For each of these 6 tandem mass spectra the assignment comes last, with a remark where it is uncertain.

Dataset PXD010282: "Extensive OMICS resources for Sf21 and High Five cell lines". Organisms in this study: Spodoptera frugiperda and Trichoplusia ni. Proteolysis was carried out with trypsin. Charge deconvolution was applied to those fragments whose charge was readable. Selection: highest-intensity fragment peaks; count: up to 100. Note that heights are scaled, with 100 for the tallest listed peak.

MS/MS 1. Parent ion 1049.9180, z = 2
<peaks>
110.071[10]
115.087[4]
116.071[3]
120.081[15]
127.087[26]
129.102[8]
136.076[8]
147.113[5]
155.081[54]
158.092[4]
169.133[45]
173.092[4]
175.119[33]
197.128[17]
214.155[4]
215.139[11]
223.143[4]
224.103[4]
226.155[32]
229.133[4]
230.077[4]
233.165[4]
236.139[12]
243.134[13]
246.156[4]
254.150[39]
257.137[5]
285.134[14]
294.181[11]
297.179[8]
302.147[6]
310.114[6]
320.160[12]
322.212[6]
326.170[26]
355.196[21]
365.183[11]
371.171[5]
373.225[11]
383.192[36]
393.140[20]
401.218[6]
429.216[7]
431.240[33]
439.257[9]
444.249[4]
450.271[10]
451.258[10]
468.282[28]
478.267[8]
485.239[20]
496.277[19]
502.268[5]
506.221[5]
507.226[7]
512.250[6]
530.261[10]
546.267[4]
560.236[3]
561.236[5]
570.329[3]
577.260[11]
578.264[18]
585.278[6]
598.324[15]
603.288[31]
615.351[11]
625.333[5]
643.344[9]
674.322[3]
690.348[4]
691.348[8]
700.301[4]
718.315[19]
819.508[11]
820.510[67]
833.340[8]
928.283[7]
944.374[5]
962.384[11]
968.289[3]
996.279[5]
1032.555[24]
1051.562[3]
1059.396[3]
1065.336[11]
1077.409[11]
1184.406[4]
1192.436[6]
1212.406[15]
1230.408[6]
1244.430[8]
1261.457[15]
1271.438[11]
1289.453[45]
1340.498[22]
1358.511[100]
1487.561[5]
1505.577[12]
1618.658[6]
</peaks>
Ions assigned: no assignments
Best candidate: none found

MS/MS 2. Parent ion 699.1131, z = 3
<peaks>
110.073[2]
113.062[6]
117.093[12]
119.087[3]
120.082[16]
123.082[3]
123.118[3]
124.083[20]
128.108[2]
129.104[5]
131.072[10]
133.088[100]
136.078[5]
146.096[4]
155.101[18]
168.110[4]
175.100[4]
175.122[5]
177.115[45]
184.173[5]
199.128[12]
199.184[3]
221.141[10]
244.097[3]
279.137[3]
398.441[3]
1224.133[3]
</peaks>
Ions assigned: no assignments
Best candidate: not identified

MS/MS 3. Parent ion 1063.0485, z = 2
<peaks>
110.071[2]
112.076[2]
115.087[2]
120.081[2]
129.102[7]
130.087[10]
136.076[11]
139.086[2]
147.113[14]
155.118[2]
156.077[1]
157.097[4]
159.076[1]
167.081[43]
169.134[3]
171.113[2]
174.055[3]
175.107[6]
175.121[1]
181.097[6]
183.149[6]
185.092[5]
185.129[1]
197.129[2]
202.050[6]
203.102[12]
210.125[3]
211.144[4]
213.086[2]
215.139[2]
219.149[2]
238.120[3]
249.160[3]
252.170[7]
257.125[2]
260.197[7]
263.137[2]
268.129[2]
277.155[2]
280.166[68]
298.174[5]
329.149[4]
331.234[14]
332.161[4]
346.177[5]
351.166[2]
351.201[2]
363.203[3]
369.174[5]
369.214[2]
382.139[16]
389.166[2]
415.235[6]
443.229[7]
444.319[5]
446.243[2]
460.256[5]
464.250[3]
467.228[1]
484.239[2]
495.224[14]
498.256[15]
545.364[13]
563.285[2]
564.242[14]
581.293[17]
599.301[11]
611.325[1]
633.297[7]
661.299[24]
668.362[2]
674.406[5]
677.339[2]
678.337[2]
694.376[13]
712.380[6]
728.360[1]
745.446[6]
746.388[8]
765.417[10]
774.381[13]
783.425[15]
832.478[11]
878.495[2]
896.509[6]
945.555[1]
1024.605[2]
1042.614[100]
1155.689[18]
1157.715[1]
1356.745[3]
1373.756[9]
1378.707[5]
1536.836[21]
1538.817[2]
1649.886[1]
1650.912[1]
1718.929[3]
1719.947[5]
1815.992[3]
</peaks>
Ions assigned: no assignments
Best candidate: unknown

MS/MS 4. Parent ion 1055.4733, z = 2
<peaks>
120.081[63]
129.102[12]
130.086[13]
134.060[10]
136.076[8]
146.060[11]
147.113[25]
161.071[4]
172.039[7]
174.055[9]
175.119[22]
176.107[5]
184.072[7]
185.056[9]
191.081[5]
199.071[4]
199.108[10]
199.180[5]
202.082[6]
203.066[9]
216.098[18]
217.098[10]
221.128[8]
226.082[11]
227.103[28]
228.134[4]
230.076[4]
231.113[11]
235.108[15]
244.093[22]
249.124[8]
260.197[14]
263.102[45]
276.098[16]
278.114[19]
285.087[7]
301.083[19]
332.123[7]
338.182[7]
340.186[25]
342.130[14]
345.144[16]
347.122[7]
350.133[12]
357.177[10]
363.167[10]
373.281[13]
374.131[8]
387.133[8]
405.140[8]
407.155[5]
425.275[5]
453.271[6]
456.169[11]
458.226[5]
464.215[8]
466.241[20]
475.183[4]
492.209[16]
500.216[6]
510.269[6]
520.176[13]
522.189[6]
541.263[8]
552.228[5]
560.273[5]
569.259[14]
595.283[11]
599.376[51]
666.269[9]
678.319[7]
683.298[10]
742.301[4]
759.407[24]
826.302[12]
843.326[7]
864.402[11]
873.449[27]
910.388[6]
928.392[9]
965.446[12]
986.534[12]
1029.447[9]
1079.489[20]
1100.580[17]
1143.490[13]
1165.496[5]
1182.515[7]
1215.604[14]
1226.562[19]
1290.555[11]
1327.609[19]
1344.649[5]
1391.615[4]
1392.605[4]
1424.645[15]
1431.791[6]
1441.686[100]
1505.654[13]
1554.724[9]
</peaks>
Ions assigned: 175.119 (y1 +R) | 338.182 (y2 +Y) | 466.241 (y4 +GA) | 595.283 (y5 +E) | 928.392 (y7 +WM(+15.99)) | 1029.447 (y8 +T) | 1143.490 (y9 +N) | 1290.555 (y10 +F) | 1391.615 (y11 +T) | 1505.654 (y12 +N) | 249.124 (b2 +FT) | 363.167 (b3 +N) | 492.209 (b4 +E) | 678.319 (y6-CH4SO) | 864.402 (y7-CH4SO) | 910.388 (y7-H2O) | 965.446 (y8-CH4SO) | 1079.489 (y9-CH4SO) | 1226.562 (y10-CH4SO) | 1327.609 (y11-CH4SO) | 1554.724 (y13-CH4SO) | 231.113 (b2-H2O) | 475.183 (b4-NH3) | 221.128 (a2) | 464.215 (a4) | 345.144 (int(TNE)) | 357.177 (int(NEL)) | 405.140 (int(M(+15.99)EGA)) | 458.226 (int(TNEL)) | 120.081 (imm(F)) | 136.076 (imm(Y)) | 1392.605 (y11 isotope)
Best candidate: FTNELNTFNTWM(+15.99)EGAYR
Conf.: 0.99
Calculated mass: 2108.9262 Da
Stretches of unproven order: F1-T2, W11-M12, G14-A15

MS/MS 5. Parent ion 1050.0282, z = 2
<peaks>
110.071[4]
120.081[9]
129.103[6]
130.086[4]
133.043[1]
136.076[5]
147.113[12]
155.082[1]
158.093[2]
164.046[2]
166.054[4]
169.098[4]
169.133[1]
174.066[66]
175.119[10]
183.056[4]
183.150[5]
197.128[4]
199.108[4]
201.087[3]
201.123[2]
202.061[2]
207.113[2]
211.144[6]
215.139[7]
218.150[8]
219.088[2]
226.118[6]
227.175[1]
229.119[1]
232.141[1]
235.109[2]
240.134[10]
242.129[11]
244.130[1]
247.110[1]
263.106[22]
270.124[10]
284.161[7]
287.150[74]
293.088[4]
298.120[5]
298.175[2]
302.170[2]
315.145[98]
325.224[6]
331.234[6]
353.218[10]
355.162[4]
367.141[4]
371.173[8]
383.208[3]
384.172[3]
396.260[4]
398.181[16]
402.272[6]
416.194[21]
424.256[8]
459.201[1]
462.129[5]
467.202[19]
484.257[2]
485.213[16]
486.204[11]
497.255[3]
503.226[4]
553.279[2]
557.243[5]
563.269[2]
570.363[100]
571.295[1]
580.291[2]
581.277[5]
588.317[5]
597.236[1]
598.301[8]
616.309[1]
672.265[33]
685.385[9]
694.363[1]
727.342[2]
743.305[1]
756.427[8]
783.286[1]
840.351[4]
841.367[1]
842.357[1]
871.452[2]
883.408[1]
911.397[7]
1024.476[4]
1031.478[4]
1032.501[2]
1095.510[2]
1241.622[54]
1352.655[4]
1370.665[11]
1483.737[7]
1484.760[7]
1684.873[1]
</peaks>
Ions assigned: no assignments
Best candidate: not identified

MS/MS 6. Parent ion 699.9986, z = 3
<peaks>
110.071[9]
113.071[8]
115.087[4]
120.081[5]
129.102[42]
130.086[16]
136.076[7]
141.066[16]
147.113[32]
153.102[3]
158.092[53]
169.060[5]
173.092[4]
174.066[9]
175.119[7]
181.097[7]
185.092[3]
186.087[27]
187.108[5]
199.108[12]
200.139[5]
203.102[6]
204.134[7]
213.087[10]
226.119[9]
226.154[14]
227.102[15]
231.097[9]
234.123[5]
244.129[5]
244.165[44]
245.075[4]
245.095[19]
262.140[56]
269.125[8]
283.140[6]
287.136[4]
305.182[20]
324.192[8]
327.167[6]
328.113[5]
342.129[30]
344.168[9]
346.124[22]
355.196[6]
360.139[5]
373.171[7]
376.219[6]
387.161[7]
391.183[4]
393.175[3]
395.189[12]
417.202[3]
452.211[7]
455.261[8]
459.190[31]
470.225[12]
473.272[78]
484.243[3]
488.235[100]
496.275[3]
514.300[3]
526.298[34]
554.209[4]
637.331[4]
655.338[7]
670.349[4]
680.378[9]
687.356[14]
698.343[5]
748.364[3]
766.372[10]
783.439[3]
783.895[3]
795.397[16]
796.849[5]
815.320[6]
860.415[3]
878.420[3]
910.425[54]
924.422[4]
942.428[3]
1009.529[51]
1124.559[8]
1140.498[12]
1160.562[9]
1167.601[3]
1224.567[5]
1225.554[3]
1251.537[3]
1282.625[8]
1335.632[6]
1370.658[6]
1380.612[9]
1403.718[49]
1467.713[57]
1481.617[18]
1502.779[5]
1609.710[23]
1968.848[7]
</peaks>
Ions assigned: 147.113 (y1 +K) | 244.165 (y2 +P) | 526.298 (y5 +PGQ) | 655.338 (y6 +E) | 783.439 (y7 +K) | 1009.529 (y9 +PE) | 1124.559 (y10 +D) | 1370.658 (y12 +M(+15.99)V) | 1467.713 (y13 +P) | 783.895 (y14 2+ +V) | 186.087 (b2 +NA) | 287.136 (b3 +T) | 129.102 (y1-H2O) | 130.086 (y1-NH3) | 226.154 (y2-H2O) | 355.196 (y3-NH3) | 637.331 (y6-H2O) | 1403.718 (y13-CH4SO) | 1502.779 (y14-CH4SO) | 169.060 (b2-NH3) | 269.125 (b3-H2O) | 158.092 (a2) | 283.140 (int(PGQ)) | 328.113 (int(TED-H2O)) | 342.129 (int(DPE)) | 344.168 (int(VPM(+15.99))) | 346.124 (int(TED)) | 459.190 (int(DVPM(+15.99))) | 470.225 (int(DPEK)) | 484.243 (int(PEKE))
Best candidate: NATEDVPM(+15.99)VDPEKEPGQPK picked at isotope +1
Conf.: 0.90
Calculated mass: 2095.9732 Da
Stretches of unproven order: N1-A2, E4-D5, M8-V9, P11-E12, P15-Q17